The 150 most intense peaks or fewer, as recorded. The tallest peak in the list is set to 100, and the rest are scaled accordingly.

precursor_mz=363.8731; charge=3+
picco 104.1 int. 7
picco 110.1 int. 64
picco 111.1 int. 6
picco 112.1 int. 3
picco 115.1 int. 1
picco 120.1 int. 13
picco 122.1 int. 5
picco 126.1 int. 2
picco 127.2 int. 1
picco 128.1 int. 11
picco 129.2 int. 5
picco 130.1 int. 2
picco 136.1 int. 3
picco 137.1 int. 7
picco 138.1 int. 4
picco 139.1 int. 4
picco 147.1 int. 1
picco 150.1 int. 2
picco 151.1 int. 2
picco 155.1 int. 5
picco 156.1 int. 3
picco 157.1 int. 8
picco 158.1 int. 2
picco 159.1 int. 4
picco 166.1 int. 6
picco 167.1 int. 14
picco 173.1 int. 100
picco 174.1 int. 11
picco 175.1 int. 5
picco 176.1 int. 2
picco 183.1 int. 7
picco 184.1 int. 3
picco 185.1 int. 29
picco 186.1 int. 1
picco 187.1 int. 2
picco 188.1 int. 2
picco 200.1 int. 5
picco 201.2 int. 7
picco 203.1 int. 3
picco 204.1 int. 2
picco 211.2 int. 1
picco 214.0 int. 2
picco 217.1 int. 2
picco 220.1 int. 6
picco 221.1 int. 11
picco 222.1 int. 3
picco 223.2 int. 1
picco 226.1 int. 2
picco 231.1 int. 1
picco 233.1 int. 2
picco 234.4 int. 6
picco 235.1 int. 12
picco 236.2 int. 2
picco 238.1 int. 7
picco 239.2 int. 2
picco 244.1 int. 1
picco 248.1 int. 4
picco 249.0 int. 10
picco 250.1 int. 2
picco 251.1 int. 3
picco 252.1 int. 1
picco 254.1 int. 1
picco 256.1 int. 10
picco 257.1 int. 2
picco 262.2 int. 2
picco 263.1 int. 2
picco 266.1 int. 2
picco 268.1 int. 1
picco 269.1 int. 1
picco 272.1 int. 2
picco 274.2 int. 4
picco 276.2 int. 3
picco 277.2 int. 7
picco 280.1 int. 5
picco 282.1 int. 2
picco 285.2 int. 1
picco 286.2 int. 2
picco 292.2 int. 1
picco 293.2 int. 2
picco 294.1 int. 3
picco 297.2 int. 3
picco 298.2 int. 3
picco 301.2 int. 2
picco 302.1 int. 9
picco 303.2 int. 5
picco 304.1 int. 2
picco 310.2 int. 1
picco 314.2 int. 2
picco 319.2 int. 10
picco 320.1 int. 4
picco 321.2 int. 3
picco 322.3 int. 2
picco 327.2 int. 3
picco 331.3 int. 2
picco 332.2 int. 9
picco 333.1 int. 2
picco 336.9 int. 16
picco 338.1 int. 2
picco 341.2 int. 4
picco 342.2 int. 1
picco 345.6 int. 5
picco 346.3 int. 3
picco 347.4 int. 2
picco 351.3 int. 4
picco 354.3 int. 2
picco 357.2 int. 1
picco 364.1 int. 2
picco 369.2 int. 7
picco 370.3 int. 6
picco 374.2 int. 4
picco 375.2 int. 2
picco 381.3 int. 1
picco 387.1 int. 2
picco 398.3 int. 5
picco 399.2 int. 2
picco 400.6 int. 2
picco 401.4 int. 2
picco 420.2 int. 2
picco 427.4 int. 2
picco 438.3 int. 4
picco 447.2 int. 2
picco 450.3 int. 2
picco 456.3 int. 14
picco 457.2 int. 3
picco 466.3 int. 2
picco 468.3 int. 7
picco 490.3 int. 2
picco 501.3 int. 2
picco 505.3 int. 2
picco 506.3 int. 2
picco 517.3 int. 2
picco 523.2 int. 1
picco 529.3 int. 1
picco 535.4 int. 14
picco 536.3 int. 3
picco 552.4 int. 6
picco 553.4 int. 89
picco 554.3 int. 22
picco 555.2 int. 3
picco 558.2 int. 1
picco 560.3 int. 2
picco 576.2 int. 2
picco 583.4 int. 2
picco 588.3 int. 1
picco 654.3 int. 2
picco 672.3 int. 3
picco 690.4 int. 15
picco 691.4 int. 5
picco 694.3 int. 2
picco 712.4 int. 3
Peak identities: 185.1 (y(1)), 298.2 (y(2)), 369.2 (y(3)), 456.3 (y(4)), 553.4 (y(5)), 690.4 (y(6)), 201.2 (b(2)), 272.1 (b(3)), 167.1 (y(1)-H2O), 535.4 (y(5)-H2O), 336.9 (y(6)-H2O++), 173.1 (a(2)), 110.1 (H immonium), 457.2 (y(4) isotope), 554.3 (y(5) isotope), 691.4 (y(6) isotope)
Ranking:
1) SLAQHPSALR[Label:13C(6)15N(4)]	99%
Modifications: a heavy SILAC label on R10
Molecular formula: C40[13C]6H78N12[15N]4O14
Monoisotopic mass: 1088.5966 Da
Explained intensity: 47%
Cleavages seen: 8 of 9
Neutral mass: 1088.597 Da
Order taken from the database: S1-L2

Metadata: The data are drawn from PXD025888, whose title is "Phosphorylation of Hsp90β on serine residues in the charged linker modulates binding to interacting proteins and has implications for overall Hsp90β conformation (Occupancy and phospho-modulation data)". This sample is of Homo sapiens origin. Analysis was carried out on Orbitrap Fusion. Fragment masses are of low resolution, good to about 0.5 m/z.